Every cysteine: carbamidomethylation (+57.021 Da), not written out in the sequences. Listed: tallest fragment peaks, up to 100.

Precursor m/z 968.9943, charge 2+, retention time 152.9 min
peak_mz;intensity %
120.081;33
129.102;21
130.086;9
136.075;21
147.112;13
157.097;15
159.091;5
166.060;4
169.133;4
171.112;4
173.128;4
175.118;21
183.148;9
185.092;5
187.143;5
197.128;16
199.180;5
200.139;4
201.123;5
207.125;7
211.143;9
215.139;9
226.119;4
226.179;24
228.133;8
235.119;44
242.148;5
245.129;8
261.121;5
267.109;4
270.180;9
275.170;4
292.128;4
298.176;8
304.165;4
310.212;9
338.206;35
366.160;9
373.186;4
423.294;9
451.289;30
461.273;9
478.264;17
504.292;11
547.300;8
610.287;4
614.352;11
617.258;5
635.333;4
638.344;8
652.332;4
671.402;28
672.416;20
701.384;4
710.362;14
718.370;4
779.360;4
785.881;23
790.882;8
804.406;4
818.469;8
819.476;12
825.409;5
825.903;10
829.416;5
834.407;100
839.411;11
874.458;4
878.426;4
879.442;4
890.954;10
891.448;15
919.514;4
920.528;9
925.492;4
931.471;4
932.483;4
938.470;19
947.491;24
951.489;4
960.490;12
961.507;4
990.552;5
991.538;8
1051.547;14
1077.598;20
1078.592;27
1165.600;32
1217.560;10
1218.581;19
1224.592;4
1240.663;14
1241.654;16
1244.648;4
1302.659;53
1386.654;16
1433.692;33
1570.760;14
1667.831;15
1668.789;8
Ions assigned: 129.102 = a1 | 136.075 = immonium Y | 157.097 = b1 | 175.118 = y1 | 270.180 = b2 | 366.160 = internal PHM | 373.186 = internal MLQ | 504.292 = b4 | 547.300 = y4 | 617.258 = internal PHMHN | 635.333 = b5 | 710.362 = y5 | 785.881 = y12 2+ | 825.409 = y13-H2O 2+ | 825.903 = y13-NH3 2+ | 834.407 = y13 2+ | 839.411 = y6 | 890.954 = y14 2+ | 938.470 = y7 | 960.490 = precursor-NH3 2+ | 1051.547 = y8 | 1165.600 = y9 | 1302.659 = y10 | 1433.692 = y11 | 1570.760 = y12
Putative IDs:
- (+43.01)-LLPHMHNIVEYMLQR (prob. 99%)
Modifications: carbamylation on the N-terminus
Precursor mass error: -3.7 ppm
Matched intensity: 39%
Bond coverage: 12 of 14
Source protein: Transportin-1 (TNPO1, Q92973)
Taxon: Homo sapiens
Residues whose order the peaks leave open: M12-Q14

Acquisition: The sample under study is from Homo sapiens. Sample details: run type: fraction series; strain: HEK293; material: cells; dose: 1 mg peptide; fraction: 04. For digestion, trypsin was used. MS2 fragmentation method: HCD.